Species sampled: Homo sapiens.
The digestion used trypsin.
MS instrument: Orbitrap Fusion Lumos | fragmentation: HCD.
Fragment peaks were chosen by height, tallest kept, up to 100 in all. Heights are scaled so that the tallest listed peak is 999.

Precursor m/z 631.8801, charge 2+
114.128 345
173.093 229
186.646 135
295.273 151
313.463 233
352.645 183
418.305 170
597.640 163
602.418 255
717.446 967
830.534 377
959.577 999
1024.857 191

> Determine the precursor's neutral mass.
(m/z − 1.00728) × 2 = 1261.746 Da.

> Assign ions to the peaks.
y2-H2O	173.093
b1	418.305
b3	602.418
b4	717.446
b5	830.534
b6	959.577

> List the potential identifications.
1. (tmtpro)-LALDLEIAT	very likely, 90%
2. (tmtpro)-LALDIEIAT	long shot, 5%

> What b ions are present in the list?
b1, b3, b4, b5 and b6.